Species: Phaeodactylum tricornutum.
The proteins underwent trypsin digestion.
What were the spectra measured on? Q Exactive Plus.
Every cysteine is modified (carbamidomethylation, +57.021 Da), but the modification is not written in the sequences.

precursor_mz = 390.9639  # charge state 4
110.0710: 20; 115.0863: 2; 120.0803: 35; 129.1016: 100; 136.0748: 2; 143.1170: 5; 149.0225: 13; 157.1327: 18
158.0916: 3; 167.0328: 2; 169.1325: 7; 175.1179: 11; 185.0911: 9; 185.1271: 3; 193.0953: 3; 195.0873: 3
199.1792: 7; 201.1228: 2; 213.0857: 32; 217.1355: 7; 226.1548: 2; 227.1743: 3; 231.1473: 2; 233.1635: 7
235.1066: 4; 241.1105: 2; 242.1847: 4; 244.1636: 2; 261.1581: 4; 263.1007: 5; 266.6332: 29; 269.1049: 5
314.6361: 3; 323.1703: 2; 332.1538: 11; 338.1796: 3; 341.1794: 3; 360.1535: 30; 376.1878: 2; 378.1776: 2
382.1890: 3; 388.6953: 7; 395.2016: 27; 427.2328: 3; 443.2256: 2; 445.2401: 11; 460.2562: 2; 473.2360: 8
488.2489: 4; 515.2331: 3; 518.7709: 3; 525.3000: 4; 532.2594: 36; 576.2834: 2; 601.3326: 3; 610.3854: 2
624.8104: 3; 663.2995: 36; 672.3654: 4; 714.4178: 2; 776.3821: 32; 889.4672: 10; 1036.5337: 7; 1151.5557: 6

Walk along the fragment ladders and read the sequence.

The 4+ precursor ion, m/z 390.9639, has neutral mass 1559.826 Da.

y ions in order from the C-terminus, measured from water plus a proton (19.018):
y1 175.1179: +156.1001 = R
y2 338.1796: +163.0617 = Y
y3 395.2016: +57.0220 = G
y4 532.2594: +137.0578 = H
y5 663.2995: +131.0401 = M
y6 776.3821: +113.0826 = L/I
y7 889.4672: +113.0851 = L/I
y8 1036.5337: +147.0665 = F
y9 1151.5557: +115.0220 = D
End of the y ladder to MH+: 409.28 = a stretch that the mass alone does not identify

b ladder, read from the N-terminal end, beginning with a proton (1.007):
b2 185.1271: +184.1198 = a gap that fits A + L/I (order open)
b(n) 525.3000: +340.1729 = a stretch that the mass alone does not identify
b(n) 672.3654: +147.0654 = F

Given the precursor mass, the b ion at 185.1271 and the y ion at 1151.5557 break bonds that are 225.16 apart: a gap that fits K + P (order open)

Combined: {184.1198}{225.16}DFLLMHGYR. These steps give only the mass of each gap. Mass does not tell L from I, so L stands for either.

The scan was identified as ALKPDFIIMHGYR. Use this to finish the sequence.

The gap of 184.1198 is AL, calculated 184.121.
The gap of 225.16 is KP, calculated 225.148.
Peptide mass: 1559.828 Da (calculated).

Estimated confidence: confident, 99%
Marked peaks: y4 at 532.2594, y5 at 663.2995, immonium F at 120.0803, y6 at 776.3821, PD internal at 213.0857, PDF internal at 360.1535, y4++ at 266.6332, y3 at 395.2016, immonium H at 110.0710, a2 at 157.1327, y1 at 175.1179, y5++ at 332.1538, y7++ at 445.2401, y7 at 889.4672, PD-CO internal at 185.0911, PDFI internal at 473.2360, FI-CO internal at 233.1635, y8 at 1036.5337, y6++ at 388.6953, II-CO internal at 199.1792, y9 at 1151.5557, MH internal at 269.1049, DF internal at 263.1007, b5 at 525.3000, DF-CO internal at 235.1066, KPDF internal at 488.2489, b6 at 672.3654, FI internal at 261.1581, LK internal at 242.1847, y4-NH3 at 515.2331, KPD internal at 341.1794, y10++ at 624.8104, y2 at 338.1796, y1-NH3 at 158.0916, HG internal at 195.0873, II internal at 227.1743, y8++ at 518.7709, b2 at 185.1271, IMH internal at 382.1890, y9++ at 576.2834, immonium Y at 136.0748, y3-NH3 at 378.1776, KP internal at 226.1548, MH-CO internal at 241.1105